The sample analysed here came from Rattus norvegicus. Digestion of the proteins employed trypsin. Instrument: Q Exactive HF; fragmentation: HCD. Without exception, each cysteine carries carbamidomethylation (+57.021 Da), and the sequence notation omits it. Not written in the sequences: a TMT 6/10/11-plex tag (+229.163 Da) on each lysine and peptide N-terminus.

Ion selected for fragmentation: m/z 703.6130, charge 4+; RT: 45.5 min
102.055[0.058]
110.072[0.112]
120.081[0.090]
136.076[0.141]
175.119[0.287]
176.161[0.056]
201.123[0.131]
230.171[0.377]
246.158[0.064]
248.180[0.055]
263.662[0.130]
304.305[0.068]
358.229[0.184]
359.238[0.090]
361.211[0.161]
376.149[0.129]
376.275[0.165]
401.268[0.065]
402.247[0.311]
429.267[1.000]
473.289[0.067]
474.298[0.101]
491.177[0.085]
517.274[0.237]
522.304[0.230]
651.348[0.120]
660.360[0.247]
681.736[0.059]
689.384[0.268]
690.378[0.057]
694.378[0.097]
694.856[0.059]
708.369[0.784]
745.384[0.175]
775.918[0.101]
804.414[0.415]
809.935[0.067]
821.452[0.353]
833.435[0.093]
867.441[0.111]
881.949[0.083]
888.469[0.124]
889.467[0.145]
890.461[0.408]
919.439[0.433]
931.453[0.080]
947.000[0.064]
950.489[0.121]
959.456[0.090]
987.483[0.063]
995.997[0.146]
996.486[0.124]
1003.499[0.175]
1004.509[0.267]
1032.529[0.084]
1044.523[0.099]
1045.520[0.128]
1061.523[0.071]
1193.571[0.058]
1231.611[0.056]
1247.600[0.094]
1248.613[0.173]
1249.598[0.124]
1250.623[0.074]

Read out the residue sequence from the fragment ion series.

Precursor neutral mass is 2810.423 Da (m/z 703.6130, charge state 4+).

y fragments, read from the C-terminus, starting with one water and one proton (19.018):
y1 175.119: +156.101 = R
y2 246.158: +71.039 = A
y3 359.238: +113.080 = L/I
y4 522.304: +163.066 = Y
y5 651.348: +129.044 = E
y6 708.369: +57.021 = G
y7 821.452: +113.083 = L/I
y8 950.489: +129.037 = E
y10 1193.571: +243.082 = perhaps D + Q, or E + N, or G + W (order unknown)
From the last y ion to the whole peptide (MH+): 1617.86 = residues not identified by this step

b series, N-terminal end first, starting from the mass of a proton (1.007):
b1 358.229: +357.222 = Q with the terminal +229.16
b2 429.267: +71.038 = A
b4 689.384: +260.117 = perhaps L/I + M(+15.99), or P + Y (order unknown)
b5 804.414: +115.030 = D
b6 919.439: +115.025 = perhaps D
b7 1032.529: +113.090 = L/I

The complement of y 1193.571 lies 586.34 from b 1032.529: residues not identified by this step

These singly charged ions give only part of the sequence: QA[260.117]D[115.025]L[586.34][243.082]ELGEYLAR. Mass does not tell L from I, so L stands for either.

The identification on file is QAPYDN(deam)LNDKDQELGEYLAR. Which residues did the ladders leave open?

- PY: calculated 260.116, observed 260.117
- N(deam): calculated 115.027, observed 115.025
- NDK(tmt): calculated 586.328, observed 586.34
- DQ: calculated 243.086, observed 243.082
Total: 2810.413 Da calculated, 2810.423 Da from the precursor.

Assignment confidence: high, 99%
Interpreted peaks: imm. E at 102.055, imm. Y at 136.076, y1 at 175.119, intact tag at 230.171, y2 at 246.158, b1 at 358.229, y3 at 359.238, internal-PYD at 376.149, a2 at 401.268, b2 at 429.267, internal-PYDN(deam) at 491.177, y4 at 522.304, y5 at 651.348, b4 at 689.384, y6 at 708.369, y11++ at 775.918, b5 at 804.414, b10++ at 809.935, y7 at 821.452, y12++ at 833.435, b11++ at 867.441, y13-NH3++ at 881.949, y13++ at 890.461, b6 at 919.439, y14++ at 947.000, y8 at 950.489, b13-NH3++ at 987.483, b13++ at 995.997, y15++ at 1004.509, b7 at 1032.529, y9-NH3 at 1061.523, y10 at 1193.571